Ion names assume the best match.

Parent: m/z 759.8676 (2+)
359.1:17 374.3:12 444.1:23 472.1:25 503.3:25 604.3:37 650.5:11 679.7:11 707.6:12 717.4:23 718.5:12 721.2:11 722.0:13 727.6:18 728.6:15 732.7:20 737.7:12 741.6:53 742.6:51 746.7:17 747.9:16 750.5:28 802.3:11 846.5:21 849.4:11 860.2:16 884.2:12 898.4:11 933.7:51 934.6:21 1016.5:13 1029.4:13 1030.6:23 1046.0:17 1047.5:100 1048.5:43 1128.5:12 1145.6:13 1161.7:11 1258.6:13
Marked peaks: 359.1 b3 | 374.3 y3 | 444.1 a4 | 472.1 b4 | 503.3 y4 | 604.3 y5 | 717.4 y6 | 718.5 y6 isotope | 802.3 b7 | 846.5 y7 | 898.4 b8-NH3 | 933.7 y8 | 934.6 y8 isotope | 1016.5 b9 | 1030.6 y9-NH3 | 1047.5 y9 | 1048.5 y9 isotope | 1128.5 b10-NH3 | 1145.6 b10 | 1258.6 b11
Candidates, best first:
- DENINSEITELNK 99%
Molecular formula: C62H103N17O27
Theoretical neutral mass: 1517.7209 Da
Precursor mass error: -0.2 ppm
Cleavages seen: 9 of 12

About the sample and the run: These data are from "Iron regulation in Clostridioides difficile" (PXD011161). Taxon: Clostridioides difficile 050-P50-2011. The study examines how Clostridioides difficile adapts to iron limitation and what role the ferric uptake regulator Fur plays, using transcriptomics, proteomics and metabolomics. Wild type and a fur mutant were grown in minimal medium with low (0.2 µM) or high (15 µM) iron and harvested in exponential phase. The protease here was trypsin. The spectra come from LTQ Orbitrap Elite, and fragmentation was by CID. Fragments were measured at unit resolution, so match them within 0.5 m/z.